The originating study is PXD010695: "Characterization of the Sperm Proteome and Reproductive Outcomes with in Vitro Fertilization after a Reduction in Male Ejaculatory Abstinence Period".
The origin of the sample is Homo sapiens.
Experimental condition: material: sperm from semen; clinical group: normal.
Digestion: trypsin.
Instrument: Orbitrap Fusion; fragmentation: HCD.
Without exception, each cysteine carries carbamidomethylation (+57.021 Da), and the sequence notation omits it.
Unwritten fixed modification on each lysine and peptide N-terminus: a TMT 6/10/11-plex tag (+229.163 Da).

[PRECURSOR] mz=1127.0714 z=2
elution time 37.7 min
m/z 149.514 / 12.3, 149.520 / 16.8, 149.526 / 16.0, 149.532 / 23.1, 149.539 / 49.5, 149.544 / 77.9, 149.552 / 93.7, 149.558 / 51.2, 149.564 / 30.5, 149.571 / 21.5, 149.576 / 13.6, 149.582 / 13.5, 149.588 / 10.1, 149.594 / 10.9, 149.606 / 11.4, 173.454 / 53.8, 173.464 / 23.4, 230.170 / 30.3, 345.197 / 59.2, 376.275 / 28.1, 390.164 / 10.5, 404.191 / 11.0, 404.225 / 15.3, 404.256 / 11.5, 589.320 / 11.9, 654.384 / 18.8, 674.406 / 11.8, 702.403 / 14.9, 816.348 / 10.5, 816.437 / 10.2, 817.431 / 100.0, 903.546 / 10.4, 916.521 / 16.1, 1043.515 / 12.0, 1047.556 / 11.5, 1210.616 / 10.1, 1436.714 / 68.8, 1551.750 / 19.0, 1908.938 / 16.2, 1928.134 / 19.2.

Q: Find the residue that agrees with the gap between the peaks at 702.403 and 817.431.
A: The difference is 115.028, which corresponds to aspartate (D), residue mass 115.027.

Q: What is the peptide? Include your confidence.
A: DPFIDPEYMVYMFK
Confidence in the match: 99%

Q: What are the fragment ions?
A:
b(5)	817.431
b(10)	1436.714
b(1)	345.197
cleaved tag	230.170
y(1)	376.275
y(10)	1551.750
y(3)	654.384
y(13)	1908.938
y(5)	916.521
b(4)	702.403
b(7)	1043.515
b(3)	589.320
a(4)	674.406
y(6)	1047.556
int(PEY)	390.164
y(7)	1210.616